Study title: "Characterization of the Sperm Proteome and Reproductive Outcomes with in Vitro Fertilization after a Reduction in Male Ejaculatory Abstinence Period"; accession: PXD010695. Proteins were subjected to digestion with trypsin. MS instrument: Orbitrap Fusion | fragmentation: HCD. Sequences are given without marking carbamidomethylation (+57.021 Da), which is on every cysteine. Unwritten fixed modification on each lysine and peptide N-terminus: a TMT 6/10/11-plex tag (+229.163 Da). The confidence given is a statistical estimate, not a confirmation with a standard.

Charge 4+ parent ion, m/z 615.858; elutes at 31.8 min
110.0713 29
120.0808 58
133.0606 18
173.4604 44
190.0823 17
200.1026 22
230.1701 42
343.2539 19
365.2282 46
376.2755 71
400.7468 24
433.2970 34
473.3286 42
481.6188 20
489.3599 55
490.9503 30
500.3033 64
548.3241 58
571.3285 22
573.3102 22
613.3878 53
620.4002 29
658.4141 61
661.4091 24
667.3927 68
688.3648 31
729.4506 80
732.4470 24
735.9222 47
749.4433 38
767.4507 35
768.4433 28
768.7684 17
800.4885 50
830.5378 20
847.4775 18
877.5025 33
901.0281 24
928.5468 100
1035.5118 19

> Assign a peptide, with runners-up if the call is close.
  FLLEDEKHIQEMLK (prob. 98%)

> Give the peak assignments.
- y1, 376.2755
- b7^2, 667.3927
- imm F, 120.0808
- y2, 489.3599
- b8^2, 735.9222
- intact tag, 230.1701
- y4, 749.4433
- y5, 877.5025
- b8^3, 490.9503
- y3, 620.4002
- imm H, 110.0713
- b4, 732.4470
- b10^3, 571.3285
- b5, 847.4775

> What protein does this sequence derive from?
Gamma-tubulin complex component 6 (TUBGCP6, Q96RT7), residues 794 to 807.

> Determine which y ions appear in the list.
y1, y2, y3, y4 and y5.

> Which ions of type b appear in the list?
b4, b5, b7, b8 and b10.